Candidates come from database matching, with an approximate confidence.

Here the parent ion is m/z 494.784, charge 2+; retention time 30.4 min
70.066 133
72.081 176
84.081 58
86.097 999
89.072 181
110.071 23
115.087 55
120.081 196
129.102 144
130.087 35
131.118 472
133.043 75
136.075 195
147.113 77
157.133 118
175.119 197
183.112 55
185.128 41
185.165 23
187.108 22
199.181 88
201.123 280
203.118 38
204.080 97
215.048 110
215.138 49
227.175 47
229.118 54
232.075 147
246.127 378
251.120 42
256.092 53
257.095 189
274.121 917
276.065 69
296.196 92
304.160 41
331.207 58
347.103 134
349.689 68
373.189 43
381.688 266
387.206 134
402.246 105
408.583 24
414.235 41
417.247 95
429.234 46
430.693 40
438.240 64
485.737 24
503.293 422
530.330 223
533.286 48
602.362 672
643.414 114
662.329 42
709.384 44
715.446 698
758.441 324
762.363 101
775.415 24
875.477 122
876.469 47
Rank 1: LC(cam)IVTAGVR
Posterior probability: 0.99
Molecular formula: C42H77N13O12S
Intensity explained: 54%
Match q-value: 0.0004
Precursor neutral mass: 987.553 Da
Order taken from the database: G7-V8
Explained peaks:
70.066 133 none
72.081 176 imm. V
84.081 58 none
86.097 999 imm. L/I
89.072 181 none
110.071 23 none
115.087 55 none
120.081 196 none
129.102 144 none
130.087 35 none
131.118 472 none
133.043 75 imm. C(cam)
136.075 195 none
147.113 77 none
157.133 118 none
175.119 197 y1
183.112 55 internal VT-H2O
185.128 41 none
185.165 23 none
187.108 22 none
199.181 88 none
201.123 280 internal VT
203.118 38 none
204.080 97 none
215.048 110 none
215.138 49 none
227.175 47 none
229.118 54 none
232.075 147 none
246.127 378 a2
251.120 42 none
256.092 53 none
257.095 189 none
274.121 917 b2
276.065 69 none
296.196 92 none
304.160 41 none
331.207 58 y3
347.103 134 none
349.689 68 none
373.189 43 internal C(cam)IV
381.688 266 none
387.206 134 b3
402.246 105 y4
408.583 24 none
414.235 41 none
417.247 95 none
429.234 46 y8-H2O^2
430.693 40 none
438.240 64 y8^2
485.737 24 none
503.293 422 y5
530.330 223 none
533.286 48 none
602.362 672 y6
643.414 114 none
662.329 42 none
709.384 44 none
715.446 698 y7
758.441 324 none
762.363 101 none
775.415 24 none
875.477 122 y8
876.469 47 none

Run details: The sample was prepared from Psylliodes chrysocephalus. Experimental condition: material: whole body, adult females (pool of 4). For digestion, trypsin was used. Instrument used: Q Exactive. Fragmentation used: HCD.